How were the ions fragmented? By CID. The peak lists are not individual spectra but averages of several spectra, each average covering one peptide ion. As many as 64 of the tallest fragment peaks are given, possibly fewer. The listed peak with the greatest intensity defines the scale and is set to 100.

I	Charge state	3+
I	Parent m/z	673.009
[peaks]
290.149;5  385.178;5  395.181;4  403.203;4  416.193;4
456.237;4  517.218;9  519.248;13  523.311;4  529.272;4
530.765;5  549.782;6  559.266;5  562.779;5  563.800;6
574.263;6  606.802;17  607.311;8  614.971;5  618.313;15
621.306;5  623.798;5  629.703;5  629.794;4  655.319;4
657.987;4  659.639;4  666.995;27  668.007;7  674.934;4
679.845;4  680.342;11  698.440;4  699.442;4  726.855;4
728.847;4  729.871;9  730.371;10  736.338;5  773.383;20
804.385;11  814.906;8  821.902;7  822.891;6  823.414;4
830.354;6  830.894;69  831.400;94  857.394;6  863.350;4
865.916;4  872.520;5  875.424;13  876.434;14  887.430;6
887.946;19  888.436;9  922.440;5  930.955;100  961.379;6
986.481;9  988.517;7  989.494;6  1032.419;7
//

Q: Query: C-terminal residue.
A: Arginine [R].

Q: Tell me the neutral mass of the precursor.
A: 2016.005 Da = 3 × (m/z − 1.00728).

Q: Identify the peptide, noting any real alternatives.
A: GVSIDSVFSHLAWVQTDR, very high, 99%

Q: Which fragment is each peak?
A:
y2: 290.15
y4: 519.25
b6: 559.27
b11-H2O^2: 562.78
y10^2: 606.80
b12^2: 607.31
y5: 618.31
precursor-H2O^3: 667.00
y11^2: 680.34
y12^2: 729.87
y12^2 iso1: 730.37
y13^2: 773.38
y6: 804.39
y14-H2O^2: 821.90
y14^2: 830.89
y14^2 iso1: 831.40
y7: 875.42
y7 iso1: 876.43
y15^2: 887.43
y16-NH3^2: 922.44
y16^2: 930.96
y8: 988.52